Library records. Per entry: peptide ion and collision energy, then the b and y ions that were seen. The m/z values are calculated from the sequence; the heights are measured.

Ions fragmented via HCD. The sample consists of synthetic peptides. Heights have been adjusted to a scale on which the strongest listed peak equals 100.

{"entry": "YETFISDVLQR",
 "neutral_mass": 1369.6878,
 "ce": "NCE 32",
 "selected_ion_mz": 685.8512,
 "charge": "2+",
 "x": [175.12, 293.11, 303.18, 394.16, 415.74, 416.26, 489.27, 515.33, 539.80, 541.23, 630.36, 654.31, 717.39, 741.35, 830.47, 856.37, 977.54, 1078.59, 1207.63],
 "rel": [9, 57, 7, 23, 1, 10, 1, 25, 1, 3, 16, 1, 100, 1, 62, 1, 35, 60, 5],
 "label": ["y1", "b2", "y2", "b3", "y7^2", "y3", "y8^2", "y4", "y9^2", "b4", "y5", "b5", "y6", "b6", "y7", "b7", "y8", "y9", "y10"]}

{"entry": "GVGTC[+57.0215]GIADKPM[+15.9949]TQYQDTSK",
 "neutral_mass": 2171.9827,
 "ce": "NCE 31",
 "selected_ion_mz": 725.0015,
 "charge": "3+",
 "x": [147.11, 157.10, 214.12, 234.14, 315.17, 335.19, 450.22, 475.20, 578.28, 607.77, 645.30, 671.82, 716.34, 716.83, 729.33, 764.85, 821.39, 849.90, 929.92, 970.45, 980.44, 1008.95, 1214.54],
 "rel": [18, 22, 13, 11, 20, 17, 8, 6, 8, 21, 11, 17, 39, 31, 24, 83, 30, 100, 65, 9, 11, 18, 29],
 "label": ["y1", "b2", "b3", "y2", "b4", "y3", "y4", "b5", "y5", "y10^2", "b7", "y11^2", "b8", "b14^2", "y12^2", "y13^2", "y14^2", "y15^2", "y16^2", "y8", "y17^2", "y18^2", "y10"]}

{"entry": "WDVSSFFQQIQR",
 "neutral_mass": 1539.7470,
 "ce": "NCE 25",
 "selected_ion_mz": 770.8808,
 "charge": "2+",
 "x": [175.12, 302.11, 303.18, 401.18, 410.23, 416.26, 483.76, 488.21, 527.28, 544.32, 570.79, 575.25, 620.33, 672.38, 722.31, 819.45, 869.38, 966.52, 997.44, 1053.55, 1125.50, 1140.58, 1238.58, 1239.65, 1354.68, 1366.64],
 "rel": [20, 100, 31, 35, 1, 20, 1, 12, 3, 30, 3, 5, 17, 43, 7, 69, 4, 45, 4, 55, 4, 96, 4, 32, 16, 3],
 "label": ["y1", "b2", "y2", "b3", "y6^2", "y3", "y7^2", "b4", "y8^2", "y4", "y9^2", "b5", "y10^2", "y5", "b6", "y6", "b7", "y7", "b8", "y8", "b9", "y9", "b10", "y10", "y11", "b11"]}

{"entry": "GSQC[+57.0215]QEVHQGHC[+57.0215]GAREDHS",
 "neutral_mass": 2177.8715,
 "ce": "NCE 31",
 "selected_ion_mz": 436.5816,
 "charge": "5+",
 "x": [106.05, 145.06, 243.11, 273.12, 311.13, 356.81, 358.14, 375.82, 386.17, 416.84, 418.51, 464.19, 466.19, 489.19, 497.22, 534.72, 540.23, 563.23, 582.92, 624.76, 627.26, 643.28, 695.79, 745.32, 771.34, 931.37, 1125.45],
 "rel": [26, 49, 29, 2, 2, 5, 4, 3, 24, 3, 3, 100, 42, 3, 47, 25, 16, 62, 7, 4, 52, 11, 30, 15, 23, 21, 3],
 "label": ["y1", "b2", "y2", "b3", "y8^3", "y9^3", "y3", "y10^3", "y7^2", "b11^3", "y11^3", "y12^3", "y8^2", "b13^3", "y13^3", "y9^2", "y14^3", "y10^2", "y15^3", "b11^2", "y11^2", "y5", "y12^2", "y13^2", "y7", "y8", "y10"]}

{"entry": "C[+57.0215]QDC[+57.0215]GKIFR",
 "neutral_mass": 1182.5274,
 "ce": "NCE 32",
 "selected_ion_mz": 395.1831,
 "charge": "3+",
 "x": [175.12, 282.19, 289.10, 310.70, 322.19, 390.71, 404.12, 435.27, 448.23, 512.26, 563.37, 620.39, 780.42, 895.45],
 "rel": [77, 3, 5, 10, 86, 58, 10, 100, 23, 2, 17, 49, 10, 3],
 "label": ["y1", "y4^2", "b2", "y5^2", "y2", "y6^2", "b3", "y3", "y7^2", "y8^2", "y4", "y5", "y6", "y7"]}

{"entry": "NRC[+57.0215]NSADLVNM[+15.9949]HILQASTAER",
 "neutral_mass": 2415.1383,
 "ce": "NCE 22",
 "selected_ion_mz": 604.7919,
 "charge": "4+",
 "x": [175.12, 271.15, 273.12, 282.14, 304.16, 316.63, 317.66, 352.15, 375.20, 381.69, 409.66, 431.18, 466.21, 476.25, 495.92, 514.57, 515.74, 533.62, 545.22, 552.26, 563.28, 571.96, 572.76, 594.95, 618.63, 632.26, 634.32, 636.82, 693.84, 703.29, 743.38, 762.37, 799.92, 818.32, 827.89, 857.43, 875.46, 891.92, 892.95, 927.44, 931.41],
 "rel": [4, 3, 3, 4, 5, 28, 3, 8, 16, 6, 30, 3, 31, 22, 4, 2, 16, 6, 9, 5, 35, 2, 2, 7, 6, 15, 34, 7, 100, 13, 60, 15, 24, 42, 18, 59, 9, 14, 16, 7, 26],
 "label": ["y1", "b2", "b4^2", "y5^2", "y2", "b5^2", "y6^2", "b6^2", "y3", "y7^2", "b7^2", "b3", "b8^2", "y4", "y13^3", "b13^3", "b9^2", "y14^3", "b4", "b14^3", "y5", "y15^3", "b10^2", "b15^3", "b16^3", "b5", "y6", "y11^2", "y12^2", "b6", "y13^2", "y7", "y14^2", "b7", "b14^2", "y15^2", "y8", "b15^2", "y16^2", "b16^2", "b8"]}

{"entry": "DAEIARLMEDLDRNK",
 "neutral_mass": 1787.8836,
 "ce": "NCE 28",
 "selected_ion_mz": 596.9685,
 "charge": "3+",
 "x": [147.11, 187.07, 209.13, 261.16, 316.11, 323.19, 328.67, 380.70, 385.21, 417.26, 429.20, 445.22, 515.26, 532.28, 656.34, 680.85, 737.40, 760.39, 764.87, 769.42, 801.92, 821.90, 837.44, 889.44, 900.46, 1029.50, 1144.53],
 "rel": [18, 43, 11, 4, 40, 17, 4, 9, 3, 6, 5, 7, 4, 10, 5, 70, 88, 14, 8, 13, 100, 7, 5, 11, 4, 4, 7],
 "label": ["y1", "b2", "y3^2", "y2", "b3", "y5^2", "b6^2", "y6^2", "b7^2", "y3", "b4", "y7^2", "b9^2", "y4", "b6", "y11^2", "y12^2", "y6", "b13^2", "b7", "y13^2", "b14^2", "y14^2", "y7", "b8", "b9", "b10"]}

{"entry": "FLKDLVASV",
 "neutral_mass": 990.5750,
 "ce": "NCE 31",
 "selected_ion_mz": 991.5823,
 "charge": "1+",
 "x": [205.12, 261.16, 276.16, 389.25, 488.31, 504.28, 617.37, 716.43, 731.43, 787.47, 844.51, 874.50],
 "rel": [2, 16, 3, 13, 4, 100, 87, 78, 21, 47, 3, 19],
 "label": ["y2", "b2", "y3", "b3", "y5", "b4", "b5", "b6", "y7", "b7", "y8", "b8"]}

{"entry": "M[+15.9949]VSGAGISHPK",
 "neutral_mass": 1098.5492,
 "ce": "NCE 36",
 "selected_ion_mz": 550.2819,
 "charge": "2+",
 "x": [147.11, 244.17, 247.11, 334.14, 381.22, 427.23, 468.26, 581.34, 638.36, 709.40, 719.34, 766.42, 853.45, 856.40, 952.52],
 "rel": [6, 55, 44, 14, 15, 4, 23, 5, 27, 11, 4, 40, 100, 2, 9],
 "label": ["y1", "y2", "b2", "b3", "y3", "y9^2", "y4", "y5", "y6", "y7", "b8", "y8", "y9", "b9", "y10"]}

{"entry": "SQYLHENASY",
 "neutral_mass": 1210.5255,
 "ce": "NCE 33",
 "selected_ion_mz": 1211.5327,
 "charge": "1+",
 "x": [216.10, 379.16, 492.25, 629.30, 720.29, 758.35, 833.38, 872.39, 943.43, 996.44, 1030.46],
 "rel": [59, 90, 27, 95, 96, 100, 18, 55, 56, 14, 18],
 "label": ["b2", "b3", "b4", "b5", "y6", "b6", "y7", "b7", "b8", "y8", "b9"]}

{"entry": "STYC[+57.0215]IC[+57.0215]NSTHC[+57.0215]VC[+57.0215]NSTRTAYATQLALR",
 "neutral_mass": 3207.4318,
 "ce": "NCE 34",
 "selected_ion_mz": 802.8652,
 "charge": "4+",
 "x": [175.12, 189.09, 288.20, 708.01, 770.71, 862.07, 863.44, 899.76, 912.97, 953.10, 992.99, 1007.46, 1061.52, 1112.04, 1155.56, 1212.58, 1292.59],
 "rel": [98, 57, 20, 32, 25, 98, 65, 63, 61, 66, 100, 54, 60, 48, 69, 35, 41],
 "label": ["y1", "b2", "y2", "y18^3", "y20^3", "y22^3", "y15^2", "y23^3", "y16^2", "y24^3", "y17^2", "y25^3", "y18^2", "y19^2", "y20^2", "y21^2", "y22^2"]}